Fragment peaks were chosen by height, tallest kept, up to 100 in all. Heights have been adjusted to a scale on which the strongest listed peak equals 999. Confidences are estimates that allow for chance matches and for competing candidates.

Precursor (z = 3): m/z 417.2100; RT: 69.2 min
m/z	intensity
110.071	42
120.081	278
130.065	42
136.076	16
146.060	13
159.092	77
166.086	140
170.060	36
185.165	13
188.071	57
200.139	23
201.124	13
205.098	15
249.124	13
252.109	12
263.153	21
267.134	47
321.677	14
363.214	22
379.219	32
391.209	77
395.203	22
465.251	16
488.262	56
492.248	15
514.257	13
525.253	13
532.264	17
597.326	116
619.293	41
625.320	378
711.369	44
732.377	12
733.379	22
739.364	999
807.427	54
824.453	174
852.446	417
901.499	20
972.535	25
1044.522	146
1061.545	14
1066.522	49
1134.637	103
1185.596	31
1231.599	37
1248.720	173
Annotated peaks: 110.071 is imm. H | 120.081 is imm. F | 136.076 is imm. Y | 166.086 is y1 | 249.124 is y2-H2O | 252.109 is int HN | 267.134 is y2 | 363.214 is a3 | 391.209 is b3 | 488.262 is b4 | 492.248 is b8²⁺ | 597.326 is a5 | 625.320 is b5 | 711.369 is a6 | 739.364 is b6 | 824.453 is a7 | 852.446 is b7 | 1066.522 is b9-H2O
ID: RAYPHNLMTF [very high]
Calculated monoisotopic mass: 1248.6074 Da
Error: +0.6 ppm
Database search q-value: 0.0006
Protein's organism: Homo sapiens
Residues whose order the peaks leave open: R1-Y3

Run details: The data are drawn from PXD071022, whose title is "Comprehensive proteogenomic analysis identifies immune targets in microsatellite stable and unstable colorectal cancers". Sample organism: Homo sapiens. Conditions of this sample: material: primary tumor tissue (colon); clinical group: colorectal adenocarcinoma; extract: HLA class I peptides (W6/32 immunoprecipitation). The analysis was done without digesting the sample with a protease. MS used: Orbitrap Ascend.